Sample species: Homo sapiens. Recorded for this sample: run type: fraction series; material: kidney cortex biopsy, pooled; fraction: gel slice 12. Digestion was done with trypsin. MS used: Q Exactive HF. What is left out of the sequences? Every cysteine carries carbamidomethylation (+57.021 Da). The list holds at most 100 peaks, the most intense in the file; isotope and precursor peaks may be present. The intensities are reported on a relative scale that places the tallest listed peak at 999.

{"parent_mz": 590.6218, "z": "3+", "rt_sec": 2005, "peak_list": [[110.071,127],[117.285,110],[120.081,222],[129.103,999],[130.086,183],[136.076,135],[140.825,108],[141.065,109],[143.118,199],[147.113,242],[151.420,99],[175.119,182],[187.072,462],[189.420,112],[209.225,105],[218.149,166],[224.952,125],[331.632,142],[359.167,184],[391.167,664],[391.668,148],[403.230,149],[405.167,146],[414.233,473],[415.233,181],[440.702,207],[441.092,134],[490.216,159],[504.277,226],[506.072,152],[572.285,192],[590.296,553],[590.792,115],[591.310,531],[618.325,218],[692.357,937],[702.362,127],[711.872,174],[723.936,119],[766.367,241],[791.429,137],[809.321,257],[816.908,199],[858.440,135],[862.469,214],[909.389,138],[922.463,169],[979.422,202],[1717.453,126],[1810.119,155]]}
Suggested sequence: M[+15.9949]DENRFVAVTSTNAAK, probability 0.99
Mods: oxidation on M1; Formula: C73H120N22O27S; Theoretical neutral mass: 1768.8414 Da; Error: +1.2 ppm; Intensity explained: 38%; Bonds covered: 9 of 15; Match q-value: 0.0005; Species: Homo sapiens
Fragment assignments: 129.10 = y1-H2O; 692.36 = y7; 809.32 = b6; 147.11 = y1; 504.28 = y5; 120.08 = immonium F; 862.47 = y9; 979.42 = b8; 130.09 = y1-NH3; 218.15 = y2; 490.22 = b8++; 403.23 = y4; 405.17 = b6++; 331.63 = b5++; 791.43 = y8